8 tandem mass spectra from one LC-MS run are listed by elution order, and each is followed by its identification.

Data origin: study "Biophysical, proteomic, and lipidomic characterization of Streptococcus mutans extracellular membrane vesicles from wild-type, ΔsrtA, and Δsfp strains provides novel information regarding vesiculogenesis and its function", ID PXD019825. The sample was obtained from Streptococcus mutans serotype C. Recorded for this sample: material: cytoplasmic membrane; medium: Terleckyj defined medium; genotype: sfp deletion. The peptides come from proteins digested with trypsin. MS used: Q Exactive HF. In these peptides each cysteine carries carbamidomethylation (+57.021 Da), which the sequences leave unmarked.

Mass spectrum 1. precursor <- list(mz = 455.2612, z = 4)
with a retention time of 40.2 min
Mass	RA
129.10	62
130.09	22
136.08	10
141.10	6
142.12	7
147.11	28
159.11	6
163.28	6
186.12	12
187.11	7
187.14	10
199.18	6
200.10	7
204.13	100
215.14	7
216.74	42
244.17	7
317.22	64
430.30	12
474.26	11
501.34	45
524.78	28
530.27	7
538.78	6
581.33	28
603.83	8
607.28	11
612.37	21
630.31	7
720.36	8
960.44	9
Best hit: ITYRADKAGNVQAIIGK (good, 90%)
Mods: none; Monoisotopic mass: 1817.0159 Da; Matched intensity: 69%; From protein: Large ribosomal subunit protein uL1 (rplA, A0AAX1K528); Observed mass: 1817.016 Da
Matched peaks: 204.13 is y2, 317.22 is y3, 129.10 is y1-H2O, 501.34 is y5, 147.11 is y1, 130.09 is y1-NH3, 612.37 is y6-NH3, 186.12 is y2-H2O, 430.30 is y4, 136.08 is imm. Y, 187.14 is a2, 720.36 is b6, 187.11 is y2-NH3, 215.14 is b2, 200.10 is internal-QA, 159.11 is y3^2

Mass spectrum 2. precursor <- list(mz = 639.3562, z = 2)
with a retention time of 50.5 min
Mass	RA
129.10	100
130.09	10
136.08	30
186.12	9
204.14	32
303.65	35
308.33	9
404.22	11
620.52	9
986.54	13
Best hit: KYIDQLLAEGK (good, 90%)
Mods: none; Monoisotopic mass: 1276.7027 Da; Matched intensity: 80%; From protein: Glutamate--tRNA ligase (gltX, Q8DVX9); Observed mass: 1276.698 Da
Matched peaks: 129.10 is y1-H2O, 204.14 is y2, 136.08 is imm. Y, 986.54 is y9, 404.22 is y4, 130.09 is y1-NH3, 186.12 is y2-H2O

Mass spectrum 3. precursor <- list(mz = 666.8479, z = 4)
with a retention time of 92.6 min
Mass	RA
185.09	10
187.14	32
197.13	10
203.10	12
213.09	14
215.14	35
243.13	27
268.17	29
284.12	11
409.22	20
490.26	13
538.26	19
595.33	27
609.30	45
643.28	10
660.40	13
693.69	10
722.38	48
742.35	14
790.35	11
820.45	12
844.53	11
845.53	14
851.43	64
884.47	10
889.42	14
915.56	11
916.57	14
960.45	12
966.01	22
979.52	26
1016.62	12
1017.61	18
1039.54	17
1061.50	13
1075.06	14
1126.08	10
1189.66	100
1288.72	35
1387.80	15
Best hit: ATIETAFYENHVVPLKELAEAYR (firm, 99%)
Mods: none; Monoisotopic mass: 2663.3595 Da; Matched intensity: 71%; From protein: phosphoenolpyruvate carboxykinase (ATP) (IGS65_001645, A0AAX1K3W5); Observed mass: 2663.362 Da
Matched peaks: 1189.66 is y10, 851.43 is y7, 722.38 is y6, 609.30 is y5, 215.14 is internal-TI, 1288.72 is y11, 187.14 is internal-TI-CO, 268.17 is b3-H2O, 595.33 is y10^2, 243.13 is internal-IE, 979.52 is y8, 966.01 is y16^2, 409.22 is y3, 538.26 is y4, 1039.54 is y17^2, 1387.80 is y12, 1075.06 is y18^2, 490.26 is y8^2, 884.47 is y15^2, 197.13 is internal-VP
Another precursor seems to contribute: TTLTAAITTVLAR [z=2] - 203.10 is b2, 660.40 is y6, 844.53 is y8, 915.56 is y9, 1016.62 is y10

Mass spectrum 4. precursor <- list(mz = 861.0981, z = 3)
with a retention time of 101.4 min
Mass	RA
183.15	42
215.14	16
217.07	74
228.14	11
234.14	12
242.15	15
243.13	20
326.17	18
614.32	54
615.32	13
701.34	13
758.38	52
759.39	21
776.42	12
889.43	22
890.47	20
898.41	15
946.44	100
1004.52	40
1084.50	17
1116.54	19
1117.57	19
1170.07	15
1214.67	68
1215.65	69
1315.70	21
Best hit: LELYNLTKEDFVGIGMGSPGAVDR (good, 90%)
Mods: none; Monoisotopic mass: 2580.2894 Da; Matched intensity: 42%; From protein: Glucose kinase (glk, A4PGE2); Observed mass: 2580.272 Da
Matched peaks: 946.44 is y10, 614.32 is y6, 758.38 is y8, 889.43 is y9, 243.13 is b2, 1116.54 is y12, 215.14 is a2, 1170.07 is y22^2, 701.34 is y7, 615.32 is b5-H2O, 228.14 is internal-NL

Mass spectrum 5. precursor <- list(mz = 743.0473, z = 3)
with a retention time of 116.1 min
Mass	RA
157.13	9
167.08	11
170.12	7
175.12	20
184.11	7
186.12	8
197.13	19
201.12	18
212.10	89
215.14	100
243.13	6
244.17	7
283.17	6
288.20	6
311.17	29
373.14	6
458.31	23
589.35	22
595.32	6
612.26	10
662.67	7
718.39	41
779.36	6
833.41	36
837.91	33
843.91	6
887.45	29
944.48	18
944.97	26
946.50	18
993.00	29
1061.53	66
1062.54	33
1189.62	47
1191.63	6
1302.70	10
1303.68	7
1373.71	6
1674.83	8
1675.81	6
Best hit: EIPNVGEDALKDLDEMGIIR (firm, 99%)
Mods: none; Monoisotopic mass: 2226.1202 Da; Matched intensity: 81%; From protein: DNA-directed RNA polymerase subunit beta (rpoB, Q8DS46); Observed mass: 2226.120 Da
Matched peaks: 215.14 is a2, 212.10 is internal-PN, 1061.53 is y9, 1189.62 is y10, 718.39 is y6, 833.41 is y7, 837.91 is y15^2, 311.17 is internal-PNV, 993.00 is y18^2, 887.45 is y16^2, 944.97 is y17^2 M+1, 458.31 is y4, 589.35 is y5, 175.12 is y1, 946.50 is y8, 944.48 is y17^2, 1302.70 is y11, 612.26 is internal-PNVGED, 1674.83 is y15, 184.11 is internal-PN-CO, 373.14 is internal-GEDA, 595.32 is y10^2, 288.20 is y2, 243.13 is b2

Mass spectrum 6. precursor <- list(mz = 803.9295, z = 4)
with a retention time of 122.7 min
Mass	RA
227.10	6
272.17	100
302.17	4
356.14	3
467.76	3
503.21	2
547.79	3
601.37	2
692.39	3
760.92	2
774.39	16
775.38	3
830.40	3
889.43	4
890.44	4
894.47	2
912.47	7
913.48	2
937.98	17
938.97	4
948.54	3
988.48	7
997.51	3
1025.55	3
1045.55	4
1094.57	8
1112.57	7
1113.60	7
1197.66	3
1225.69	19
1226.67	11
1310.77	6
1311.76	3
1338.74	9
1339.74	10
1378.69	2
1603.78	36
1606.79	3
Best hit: SITPEREVISLIPEEFIVDGFQGIRDPR (good, 90%)
Mods: none; Monoisotopic mass: 3211.6877 Da; Matched intensity: 62%; From protein: Cell division protein FtsA (ftsA, A0AAX1JZP4); Observed mass: 3211.689 Da
Matched peaks: 272.17 is y2, 1225.69 is b11, 937.98 is y16^2, 1339.74 is b12 M+1, 1338.74 is b12, 1094.57 is y19^2, 912.47 is b8, 227.10 is internal-PE, 1310.77 is a12, 1045.55 is y9, 889.43 is y15^2, 302.17 is b3, 356.14 is internal-PEE, 547.79 is b10-H2O^2, 1025.55 is b9, 894.47 is b8-H2O, 503.21 is internal-PEEF

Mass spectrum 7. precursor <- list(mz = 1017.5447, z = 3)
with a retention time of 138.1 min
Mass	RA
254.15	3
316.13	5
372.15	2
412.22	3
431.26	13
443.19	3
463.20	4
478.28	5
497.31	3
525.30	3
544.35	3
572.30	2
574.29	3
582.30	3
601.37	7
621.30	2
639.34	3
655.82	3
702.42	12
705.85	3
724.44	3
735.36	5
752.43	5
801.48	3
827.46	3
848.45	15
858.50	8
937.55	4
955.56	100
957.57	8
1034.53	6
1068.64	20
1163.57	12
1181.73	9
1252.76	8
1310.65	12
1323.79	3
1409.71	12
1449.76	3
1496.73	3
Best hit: KVGADTYIWEFVSGSSAALLPGVTGIGGLGK (firm, 99%)
Mods: none; Monoisotopic mass: 3049.6124 Da; Matched intensity: 87%; From protein: Lipoprotein (IGS65_005410, A0AAX1K101); Observed mass: 3049.612 Da
Matched peaks: 955.56 is y11, 1068.64 is y12, 848.45 is b8, 431.26 is y5, 1310.65 is b11, 702.42 is y8, 1409.71 is b12, 1163.57 is b10, 1181.73 is y13, 858.50 is y10, 1252.76 is y14, 601.37 is y7, 1034.53 is b9, 478.28 is y11^2, 735.36 is b7, 316.13 is internal-WE, 937.55 is y11-H2O, 463.20 is internal-WEF, 412.22 is internal-PGVTG, 254.15 is internal-PGV, 1496.73 is b13, 655.82 is b11^2, 544.35 is y6, 525.30 is internal-PGVTGI, 801.48 is y9, 1323.79 is y15, 582.30 is b10^2, 572.30 is b6

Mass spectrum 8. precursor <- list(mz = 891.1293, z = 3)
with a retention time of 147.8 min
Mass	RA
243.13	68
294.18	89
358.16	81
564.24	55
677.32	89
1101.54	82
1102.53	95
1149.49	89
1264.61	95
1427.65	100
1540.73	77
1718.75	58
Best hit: LGIYTIEDLLLYYPFRYEDFK (good, 90%)
Mods: none; Monoisotopic mass: 2670.3621 Da; Matched intensity: 61%; From protein: ATP-dependent DNA helicase RecG (recG, A0AAX1K265); Observed mass: 2670.366 Da
Matched peaks: 1427.65 is y10, 1264.61 is y9, 294.18 is y2, 1101.54 is y8, 358.16 is internal-IED, 1540.73 is y11, 243.13 is internal-IE